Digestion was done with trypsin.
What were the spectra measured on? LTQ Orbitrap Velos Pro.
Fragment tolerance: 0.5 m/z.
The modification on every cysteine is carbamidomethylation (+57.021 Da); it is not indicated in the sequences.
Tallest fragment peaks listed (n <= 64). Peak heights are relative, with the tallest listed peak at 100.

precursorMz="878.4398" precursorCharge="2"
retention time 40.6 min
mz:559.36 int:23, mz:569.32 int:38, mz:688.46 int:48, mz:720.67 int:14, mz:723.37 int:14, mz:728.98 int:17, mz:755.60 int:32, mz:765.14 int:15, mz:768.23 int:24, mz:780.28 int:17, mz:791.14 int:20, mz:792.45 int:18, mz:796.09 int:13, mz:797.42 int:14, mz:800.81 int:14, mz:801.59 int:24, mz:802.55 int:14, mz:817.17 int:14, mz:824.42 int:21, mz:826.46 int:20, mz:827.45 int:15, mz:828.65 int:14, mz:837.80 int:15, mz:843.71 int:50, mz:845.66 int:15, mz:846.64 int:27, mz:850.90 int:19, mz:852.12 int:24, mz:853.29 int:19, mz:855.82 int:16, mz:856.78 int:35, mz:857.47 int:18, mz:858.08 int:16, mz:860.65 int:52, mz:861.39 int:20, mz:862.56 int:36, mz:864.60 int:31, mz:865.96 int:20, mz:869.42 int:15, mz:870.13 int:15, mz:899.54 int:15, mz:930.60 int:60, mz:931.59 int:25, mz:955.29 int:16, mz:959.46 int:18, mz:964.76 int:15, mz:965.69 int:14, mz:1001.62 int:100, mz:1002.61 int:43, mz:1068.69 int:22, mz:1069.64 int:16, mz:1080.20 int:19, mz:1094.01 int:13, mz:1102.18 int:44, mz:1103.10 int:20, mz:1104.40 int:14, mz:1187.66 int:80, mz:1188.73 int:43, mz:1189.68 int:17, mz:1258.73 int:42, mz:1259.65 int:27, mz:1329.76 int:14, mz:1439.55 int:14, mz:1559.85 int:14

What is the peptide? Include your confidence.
{"PVTEAAWAEIELEAAR": "90%"}

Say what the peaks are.
559.36 → y5
569.32 → b6
688.46 → y6
755.60 → b7
801.59 → y7
802.55 → y7 13C
826.46 → b8
869.42 → p-H2O^2+
930.60 → y8
931.59 → y8 13C
1001.62 → y9
1002.61 → y9 13C
1068.69 → b10
1069.64 → b10 13C
1187.66 → y10
1188.73 → y10 13C
1258.73 → y11
1259.65 → y11 13C
1329.76 → y12
1559.85 → y14

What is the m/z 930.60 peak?
The ion at m/z 930.60 is y8, corresponding to the last 8 residues (EIELEAAR), charge 1+.

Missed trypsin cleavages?
There are none.